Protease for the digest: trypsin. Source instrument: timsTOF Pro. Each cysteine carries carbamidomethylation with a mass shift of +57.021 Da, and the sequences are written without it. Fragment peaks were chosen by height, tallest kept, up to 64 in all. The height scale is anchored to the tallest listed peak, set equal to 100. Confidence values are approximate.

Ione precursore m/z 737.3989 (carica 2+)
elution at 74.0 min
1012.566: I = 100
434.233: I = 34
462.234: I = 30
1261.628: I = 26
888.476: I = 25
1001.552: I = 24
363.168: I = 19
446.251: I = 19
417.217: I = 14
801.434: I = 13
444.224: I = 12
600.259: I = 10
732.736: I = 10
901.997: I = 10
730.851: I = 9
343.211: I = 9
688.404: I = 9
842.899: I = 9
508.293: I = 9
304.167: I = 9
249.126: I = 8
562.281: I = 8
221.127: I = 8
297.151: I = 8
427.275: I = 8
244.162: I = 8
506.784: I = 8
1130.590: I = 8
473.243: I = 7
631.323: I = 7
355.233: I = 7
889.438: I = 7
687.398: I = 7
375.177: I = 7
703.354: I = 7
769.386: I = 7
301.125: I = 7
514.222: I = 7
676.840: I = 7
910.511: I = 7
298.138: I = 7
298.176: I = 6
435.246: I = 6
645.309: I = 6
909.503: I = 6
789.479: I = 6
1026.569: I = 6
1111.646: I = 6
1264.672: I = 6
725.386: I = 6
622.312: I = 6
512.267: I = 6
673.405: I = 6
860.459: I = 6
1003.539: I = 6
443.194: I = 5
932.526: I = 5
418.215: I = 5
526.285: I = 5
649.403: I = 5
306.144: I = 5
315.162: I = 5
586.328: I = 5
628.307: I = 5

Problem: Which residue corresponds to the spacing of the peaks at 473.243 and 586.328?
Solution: The gap comes to 113.085. The residue that fits is leucine or isoleucine (L/I), residue mass 113.084.

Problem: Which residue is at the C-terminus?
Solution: Lysine, symbol K.

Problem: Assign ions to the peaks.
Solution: y2+ at 244.16 | y7+ at 801.43 | y8+ at 888.48 | y9+ at 1001.55 | y10+ at 1130.59 | y11+ at 1261.63 | y11++ at 631.32 | b4+ at 473.24 | b5+ at 586.33 | y11-H2O++ at 622.31

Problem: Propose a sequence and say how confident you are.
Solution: VLMELSEDLSIPK (confident)

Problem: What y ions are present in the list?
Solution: y2, y7, y8, y9, y10 and y11.

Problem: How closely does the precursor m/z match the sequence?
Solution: The theoretical value, m/z 737.3971, yields a relative error of +2.5 ppm.

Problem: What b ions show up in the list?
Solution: b4 and b5.

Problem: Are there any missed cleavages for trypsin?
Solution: Zero.